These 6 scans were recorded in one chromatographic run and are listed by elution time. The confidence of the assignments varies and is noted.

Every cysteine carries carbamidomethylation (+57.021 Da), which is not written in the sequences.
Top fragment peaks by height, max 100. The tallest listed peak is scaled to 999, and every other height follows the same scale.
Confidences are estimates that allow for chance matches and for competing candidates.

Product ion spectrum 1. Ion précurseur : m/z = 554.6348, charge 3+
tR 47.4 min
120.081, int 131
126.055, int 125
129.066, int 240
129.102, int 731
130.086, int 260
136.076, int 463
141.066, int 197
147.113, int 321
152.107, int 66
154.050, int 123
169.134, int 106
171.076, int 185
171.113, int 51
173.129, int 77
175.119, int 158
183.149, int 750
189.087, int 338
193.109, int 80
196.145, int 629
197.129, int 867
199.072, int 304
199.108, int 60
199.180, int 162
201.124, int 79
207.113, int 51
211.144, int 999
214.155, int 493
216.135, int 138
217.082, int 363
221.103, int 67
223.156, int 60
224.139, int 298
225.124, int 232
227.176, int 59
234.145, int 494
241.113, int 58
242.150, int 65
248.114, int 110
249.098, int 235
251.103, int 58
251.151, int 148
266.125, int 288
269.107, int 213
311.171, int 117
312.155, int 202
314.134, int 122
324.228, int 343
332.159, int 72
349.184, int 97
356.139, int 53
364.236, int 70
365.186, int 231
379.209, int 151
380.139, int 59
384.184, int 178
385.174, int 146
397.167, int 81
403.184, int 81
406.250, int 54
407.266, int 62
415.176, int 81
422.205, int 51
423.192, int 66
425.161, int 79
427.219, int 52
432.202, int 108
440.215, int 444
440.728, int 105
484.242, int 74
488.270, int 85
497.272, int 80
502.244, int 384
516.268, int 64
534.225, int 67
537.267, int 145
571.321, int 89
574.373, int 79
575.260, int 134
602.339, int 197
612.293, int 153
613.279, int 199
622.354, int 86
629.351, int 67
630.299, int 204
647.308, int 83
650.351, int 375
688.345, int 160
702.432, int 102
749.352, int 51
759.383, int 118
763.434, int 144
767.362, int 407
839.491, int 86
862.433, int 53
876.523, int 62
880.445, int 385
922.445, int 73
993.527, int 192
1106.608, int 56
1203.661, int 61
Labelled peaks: 129.102 = y1-H2O, 130.086 = y1-NH3, 147.113 = y1, 214.155 = a2, 216.135 = y2-H2O, 224.139 = b2-H2O, 225.124 = b2-NH3, 234.145 = y2, 242.150 = b2, 311.171 = b3-H2O, 312.155 = b3-NH3, 314.134 = internal-SEP, 324.228 = internal-PLI, 356.139 = internal-HMS, 364.236 = internal-ILH, 365.186 = y3, 379.209 = internal-LHQ, 384.184 = y6^2, 397.167 = internal-QHM, 403.184 = internal-HQH, 427.219 = internal-LSEP, 440.215 = b4-H2O, 440.728 = y7^2, 488.270 = y8-H2O^2, 497.272 = y8^2, 502.244 = y4, 516.268 = internal-LHQH, 534.225 = internal-HQHM, 537.267 = b5-H2O, 571.321 = b10-H2O^2, 574.373 = internal-PLILH, 602.339 = y10^2, 612.293 = y5-H2O, 613.279 = y5-NH3, 630.299 = y5, 650.351 = b6-H2O, 702.432 = internal-PLILHQ, 749.352 = y6-H2O, 763.434 = b7-H2O, 767.362 = y6, 862.433 = y7-H2O, 876.523 = b8-H2O, 880.445 = y7, 993.527 = y8, 1106.608 = y9, 1203.661 = y10
Assignment: QLSEPLILHQHMSK picked at isotope +1 (99%)

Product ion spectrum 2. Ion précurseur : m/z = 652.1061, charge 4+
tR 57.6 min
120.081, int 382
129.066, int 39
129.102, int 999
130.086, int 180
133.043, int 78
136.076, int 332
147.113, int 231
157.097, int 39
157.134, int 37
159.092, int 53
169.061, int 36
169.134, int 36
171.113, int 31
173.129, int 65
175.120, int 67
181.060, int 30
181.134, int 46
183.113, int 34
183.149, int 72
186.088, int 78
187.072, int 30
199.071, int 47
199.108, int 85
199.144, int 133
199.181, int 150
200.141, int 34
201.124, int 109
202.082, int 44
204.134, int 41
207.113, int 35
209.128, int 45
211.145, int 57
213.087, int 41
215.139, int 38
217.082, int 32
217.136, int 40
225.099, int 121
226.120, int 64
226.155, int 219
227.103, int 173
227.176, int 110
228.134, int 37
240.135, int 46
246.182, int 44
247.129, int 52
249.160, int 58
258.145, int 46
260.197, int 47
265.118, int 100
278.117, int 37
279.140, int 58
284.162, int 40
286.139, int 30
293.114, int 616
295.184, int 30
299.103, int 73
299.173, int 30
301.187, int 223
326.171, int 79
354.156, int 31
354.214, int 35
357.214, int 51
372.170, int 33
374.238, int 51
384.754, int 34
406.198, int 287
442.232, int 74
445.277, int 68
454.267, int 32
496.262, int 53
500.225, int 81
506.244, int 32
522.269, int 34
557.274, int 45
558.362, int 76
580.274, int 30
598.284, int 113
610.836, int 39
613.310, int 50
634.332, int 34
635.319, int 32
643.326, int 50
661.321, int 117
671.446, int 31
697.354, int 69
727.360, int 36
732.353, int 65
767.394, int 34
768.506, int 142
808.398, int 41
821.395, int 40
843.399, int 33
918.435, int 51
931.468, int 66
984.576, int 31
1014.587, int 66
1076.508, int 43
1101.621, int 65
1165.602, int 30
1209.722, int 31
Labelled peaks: 129.102 = y1-H2O, 130.086 = y1-NH3, 147.113 = y1, 217.082 = a2, 227.103 = b4-NH3^2, 260.197 = y2, 357.214 = y3-NH3, 374.238 = y3, 384.754 = y7^2, 445.277 = y4, 558.362 = y5, 580.274 = b5-H2O, 598.284 = b5, 671.446 = y6, 768.506 = y7, 984.576 = y9, 1209.722 = y11
Assignment: EDPKQEDVKPEVPKTDPLLANLK picked at isotope +2 (90%)

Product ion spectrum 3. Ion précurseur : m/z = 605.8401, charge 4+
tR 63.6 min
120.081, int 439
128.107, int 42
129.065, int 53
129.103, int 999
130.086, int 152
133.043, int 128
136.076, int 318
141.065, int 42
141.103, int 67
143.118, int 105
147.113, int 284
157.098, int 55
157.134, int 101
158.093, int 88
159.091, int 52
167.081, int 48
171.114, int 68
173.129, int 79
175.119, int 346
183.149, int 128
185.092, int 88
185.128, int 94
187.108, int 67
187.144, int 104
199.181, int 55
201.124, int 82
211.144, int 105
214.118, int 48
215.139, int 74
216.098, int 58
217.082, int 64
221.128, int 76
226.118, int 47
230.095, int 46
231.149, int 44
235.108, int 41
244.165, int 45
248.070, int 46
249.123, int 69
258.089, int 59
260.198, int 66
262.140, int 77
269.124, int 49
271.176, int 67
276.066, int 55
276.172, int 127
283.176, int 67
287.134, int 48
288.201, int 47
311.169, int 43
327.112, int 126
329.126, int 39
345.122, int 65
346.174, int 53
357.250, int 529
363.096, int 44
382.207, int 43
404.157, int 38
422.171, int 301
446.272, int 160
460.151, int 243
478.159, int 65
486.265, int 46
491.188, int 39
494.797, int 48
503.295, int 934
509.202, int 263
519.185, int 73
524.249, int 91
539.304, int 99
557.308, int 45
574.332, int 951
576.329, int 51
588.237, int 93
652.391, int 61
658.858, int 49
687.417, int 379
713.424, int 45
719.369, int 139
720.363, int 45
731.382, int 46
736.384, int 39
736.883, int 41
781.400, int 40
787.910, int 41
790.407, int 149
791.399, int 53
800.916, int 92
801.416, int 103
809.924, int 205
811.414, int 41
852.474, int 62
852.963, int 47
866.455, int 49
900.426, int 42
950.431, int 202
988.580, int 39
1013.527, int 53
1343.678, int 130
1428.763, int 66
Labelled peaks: 120.081 = imm. F, 133.043 = imm. C(cam), 158.093 = y1-NH3, 175.119 = y1, 216.098 = internal-GTG, 271.176 = y2-NH3, 276.172 = b2, 287.134 = internal-AGGT, 288.201 = y2, 329.126 = internal-PAC, 446.272 = y4, 486.265 = y5-NH3, 494.797 = b9^2, 503.295 = y5, 557.308 = y6-NH3, 574.332 = y6, 658.858 = b12^2, 687.417 = y7, 781.400 = b15^2, 800.916 = b16-H2O^2, 801.416 = b16-NH3^2, 809.924 = b16^2, 866.455 = b17^2, 988.580 = b9
Assignment: FKGSSVLLRPACSGTGIIAGGTIR picked at isotope +2 (90%)

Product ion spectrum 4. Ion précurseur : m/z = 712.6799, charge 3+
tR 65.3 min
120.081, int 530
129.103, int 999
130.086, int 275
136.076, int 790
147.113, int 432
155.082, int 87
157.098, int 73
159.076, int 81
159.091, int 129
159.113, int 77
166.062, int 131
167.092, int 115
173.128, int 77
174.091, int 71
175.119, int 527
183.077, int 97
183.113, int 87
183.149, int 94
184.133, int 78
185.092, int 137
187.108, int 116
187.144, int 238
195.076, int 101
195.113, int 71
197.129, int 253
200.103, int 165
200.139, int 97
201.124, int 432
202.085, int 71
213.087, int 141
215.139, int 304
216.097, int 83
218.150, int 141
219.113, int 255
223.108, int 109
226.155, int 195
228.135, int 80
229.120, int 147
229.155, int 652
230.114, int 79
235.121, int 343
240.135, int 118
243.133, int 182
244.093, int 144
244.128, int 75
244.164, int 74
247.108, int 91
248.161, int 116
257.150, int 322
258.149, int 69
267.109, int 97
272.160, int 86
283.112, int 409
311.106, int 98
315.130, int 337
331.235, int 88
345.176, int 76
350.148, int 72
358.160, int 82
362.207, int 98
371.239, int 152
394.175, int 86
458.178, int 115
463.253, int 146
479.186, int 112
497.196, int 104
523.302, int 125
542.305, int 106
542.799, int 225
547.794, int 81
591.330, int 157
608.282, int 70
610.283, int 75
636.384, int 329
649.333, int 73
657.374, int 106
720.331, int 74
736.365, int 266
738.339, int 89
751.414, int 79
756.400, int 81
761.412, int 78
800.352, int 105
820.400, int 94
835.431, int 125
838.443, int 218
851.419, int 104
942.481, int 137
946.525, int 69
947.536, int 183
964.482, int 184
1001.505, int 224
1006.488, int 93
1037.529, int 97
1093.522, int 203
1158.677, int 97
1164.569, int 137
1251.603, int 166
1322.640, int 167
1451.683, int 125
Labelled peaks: 120.081 = imm. F, 129.103 = y1-H2O, 130.086 = y1-NH3, 136.076 = imm. Y, 147.113 = y1, 247.108 = b2-CH4SO, 248.161 = y2, 283.112 = a2, 311.106 = b2, 345.176 = y3-NH3, 362.207 = y3, 394.175 = b3-CH4SO, 458.178 = b3, 463.253 = y4, 761.412 = y7, 1037.529 = y9
Assignment: M[Oxidation]YFSVDNPKEFANITNTK picked at isotope +1 (85%)

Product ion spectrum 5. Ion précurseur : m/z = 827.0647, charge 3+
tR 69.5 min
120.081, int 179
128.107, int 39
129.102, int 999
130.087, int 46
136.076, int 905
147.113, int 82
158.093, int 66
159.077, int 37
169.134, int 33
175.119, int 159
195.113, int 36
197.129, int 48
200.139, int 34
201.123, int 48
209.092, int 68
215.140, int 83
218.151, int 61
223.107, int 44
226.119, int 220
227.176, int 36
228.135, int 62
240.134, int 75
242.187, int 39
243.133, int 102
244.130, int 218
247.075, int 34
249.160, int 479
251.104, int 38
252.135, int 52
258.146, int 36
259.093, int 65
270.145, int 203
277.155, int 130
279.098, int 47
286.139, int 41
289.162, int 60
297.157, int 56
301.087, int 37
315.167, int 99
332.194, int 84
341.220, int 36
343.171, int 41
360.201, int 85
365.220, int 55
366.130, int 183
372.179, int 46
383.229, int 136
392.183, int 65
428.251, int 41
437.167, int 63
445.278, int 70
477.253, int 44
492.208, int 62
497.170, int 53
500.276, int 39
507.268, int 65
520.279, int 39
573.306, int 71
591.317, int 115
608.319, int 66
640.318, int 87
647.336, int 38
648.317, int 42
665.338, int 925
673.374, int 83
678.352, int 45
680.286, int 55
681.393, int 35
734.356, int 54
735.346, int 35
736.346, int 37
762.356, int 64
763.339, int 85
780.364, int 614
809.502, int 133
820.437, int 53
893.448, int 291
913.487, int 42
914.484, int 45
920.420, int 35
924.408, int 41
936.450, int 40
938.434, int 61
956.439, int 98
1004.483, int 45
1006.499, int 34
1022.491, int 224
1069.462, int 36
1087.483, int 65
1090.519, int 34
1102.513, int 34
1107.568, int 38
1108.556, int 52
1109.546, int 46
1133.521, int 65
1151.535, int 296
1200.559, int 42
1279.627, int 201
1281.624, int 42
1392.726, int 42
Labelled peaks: 120.081 = imm. F, 136.076 = imm. Y, 158.093 = y1-NH3, 159.077 = internal-AS, 175.119 = y1, 200.139 = internal-KA, 215.140 = internal-EL-CO, 223.107 = internal-SY-CO, 240.134 = internal-KE-H2O, 242.187 = internal-IK, 243.133 = internal-EL, 244.130 = internal-DK, 247.075 = internal-DM, 249.160 = a2, 251.104 = internal-SY, 258.146 = internal-KE, 259.093 = internal-EE, 277.155 = b2, 279.098 = internal-YD, 286.139 = internal-LN[Deamidated]G, 289.162 = y3, 315.167 = internal-DKA, 343.171 = y4-NH3, 360.201 = y4, 366.130 = internal-SYD, 372.179 = internal-EEL, 392.183 = b3, 428.251 = internal-LDKA, 437.167 = internal-ASYD, 497.170 = internal-SYDM, 500.276 = internal-IKEE, 507.268 = y5, 520.279 = b4, 573.306 = b5-H2O, 591.317 = b5, 608.319 = y6, 640.318 = y12^2, 648.317 = y7-NH3, 665.338 = y7, 678.352 = b6, 762.356 = y8-H2O, 763.339 = y8-NH3, 780.364 = y8, 893.448 = y9, 936.450 = b16^2, 938.434 = b8-H2O, 956.439 = b8, 1004.483 = y10-H2O, 1022.491 = y10, 1069.462 = b9-H2O, 1087.483 = b9, 1133.521 = y11-H2O, 1151.535 = y11, 1200.559 = b10, 1279.627 = y12, 1392.726 = y13
Assignment: YLDKASYDMIKEELN[Deamidated]GTFAGGR (99%)

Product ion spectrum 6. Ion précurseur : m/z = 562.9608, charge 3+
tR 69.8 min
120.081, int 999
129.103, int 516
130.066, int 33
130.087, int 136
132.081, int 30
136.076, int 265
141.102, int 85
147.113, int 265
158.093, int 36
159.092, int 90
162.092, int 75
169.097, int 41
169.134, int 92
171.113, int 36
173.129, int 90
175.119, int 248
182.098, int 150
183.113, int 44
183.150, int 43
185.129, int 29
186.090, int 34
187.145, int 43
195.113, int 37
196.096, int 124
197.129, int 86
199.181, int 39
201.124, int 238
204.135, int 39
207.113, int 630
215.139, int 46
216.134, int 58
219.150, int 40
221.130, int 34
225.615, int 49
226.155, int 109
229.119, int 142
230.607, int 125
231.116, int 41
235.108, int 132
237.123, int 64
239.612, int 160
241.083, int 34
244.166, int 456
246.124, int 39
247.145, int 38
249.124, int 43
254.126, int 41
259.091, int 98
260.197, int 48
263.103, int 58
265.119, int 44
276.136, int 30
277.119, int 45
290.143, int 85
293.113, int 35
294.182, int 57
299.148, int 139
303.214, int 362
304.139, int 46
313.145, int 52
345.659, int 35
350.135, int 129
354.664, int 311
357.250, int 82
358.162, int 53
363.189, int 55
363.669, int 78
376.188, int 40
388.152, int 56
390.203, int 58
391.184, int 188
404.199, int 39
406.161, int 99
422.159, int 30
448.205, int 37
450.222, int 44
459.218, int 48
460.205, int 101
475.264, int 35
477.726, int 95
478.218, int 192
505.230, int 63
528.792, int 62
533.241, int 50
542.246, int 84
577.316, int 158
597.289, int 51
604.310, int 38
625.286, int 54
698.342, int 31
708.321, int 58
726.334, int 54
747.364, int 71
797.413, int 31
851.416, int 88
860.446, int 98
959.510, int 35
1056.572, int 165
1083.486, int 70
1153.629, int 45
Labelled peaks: 120.081 = imm. F, 158.093 = y1-NH3, 175.119 = y1, 207.113 = a2, 235.108 = b2, 294.182 = internal-PPV, 303.214 = y2, 350.135 = b3, 376.188 = internal-FDI, 475.264 = y4, 528.792 = y9^2, 577.316 = y10^2, 604.310 = y5, 747.364 = y6, 860.446 = y7, 959.510 = y8, 1056.572 = y9, 1153.629 = y10
Assignment: SFDIAPPVLE[Methyl]EGDKR (80%); or SFDIAPPVLEE[Methyl]GDKR (10%)
Same sequence; the site is what is uncertain.

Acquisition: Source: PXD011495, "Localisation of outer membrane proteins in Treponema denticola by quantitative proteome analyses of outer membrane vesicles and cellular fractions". Source organism: Treponema denticola ATCC 35405. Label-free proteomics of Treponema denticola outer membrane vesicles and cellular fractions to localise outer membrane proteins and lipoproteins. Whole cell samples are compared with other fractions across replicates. Recorded for this sample: strain: ATCC 35405. For digestion, trypsin was used. Instrument: Q Exactive (fragmentation by HCD).